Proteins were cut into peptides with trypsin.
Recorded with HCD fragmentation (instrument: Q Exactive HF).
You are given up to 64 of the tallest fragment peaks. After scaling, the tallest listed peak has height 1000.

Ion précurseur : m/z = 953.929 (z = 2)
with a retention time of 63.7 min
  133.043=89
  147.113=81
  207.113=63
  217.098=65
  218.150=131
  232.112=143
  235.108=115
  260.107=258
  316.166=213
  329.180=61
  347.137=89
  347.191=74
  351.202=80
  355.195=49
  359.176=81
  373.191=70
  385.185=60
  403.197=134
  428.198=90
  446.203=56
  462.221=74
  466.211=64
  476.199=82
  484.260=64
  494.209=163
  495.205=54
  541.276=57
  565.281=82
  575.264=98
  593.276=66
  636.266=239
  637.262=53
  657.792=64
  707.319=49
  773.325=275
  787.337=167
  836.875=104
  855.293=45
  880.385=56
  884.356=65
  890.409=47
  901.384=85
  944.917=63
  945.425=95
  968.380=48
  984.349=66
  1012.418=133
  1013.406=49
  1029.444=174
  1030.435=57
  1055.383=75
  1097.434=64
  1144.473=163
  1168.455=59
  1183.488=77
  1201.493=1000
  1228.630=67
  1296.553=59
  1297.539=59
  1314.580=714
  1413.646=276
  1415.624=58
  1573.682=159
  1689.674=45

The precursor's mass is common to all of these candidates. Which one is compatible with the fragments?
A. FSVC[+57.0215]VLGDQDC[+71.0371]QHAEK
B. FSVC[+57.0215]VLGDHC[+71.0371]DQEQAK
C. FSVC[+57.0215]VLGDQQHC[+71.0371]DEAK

Best fit: C

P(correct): 90%
Peak assignments: 1201.493 -> y(10), 1314.580 -> y(11), 1413.646 -> y(12), 773.325 -> y(6), 260.107 -> int(VC[+57.0215]), 636.266 -> y(5), 316.166 -> b(3)-H2O, 1029.444 -> y(8), 787.337 -> y(13)^2, 1144.473 -> y(9), 494.209 -> b(4), 1573.682 -> y(13), 232.112 -> int(VC[+57.0215]-CO), 1012.418 -> y(8)-NH3, 218.150 -> y(2), 235.108 -> b(2), 836.875 -> y(14)^2, 575.264 -> b(5)-H2O, 945.425 -> parent-H2O^2+i, 347.137 -> int(SVC[+57.0215]), 133.043 -> immonium C(cam), 901.384 -> y(7), 565.281 -> a(5), 476.199 -> b(4)-H2O, 147.113 -> y(1), 359.176 -> int(VC[+57.0215]V), 1183.488 -> y(10)-H2O, 347.191 -> y(3), 462.221 -> y(4), 373.191 -> int(C[+57.0215]VL), 593.276 -> b(5), 884.356 -> y(7)-NH3, 217.098 -> b(2)-H2O, 466.211 -> a(4), 657.792 -> y(11)^2, 944.917 -> parent-H2O^2, 207.113 -> a(2), 329.180 -> y(3)-H2O, 1296.553 -> y(11)-H2O, 1297.539 -> y(11)-NH3, 880.385 -> y(15)^2, 707.319 -> y(12)^2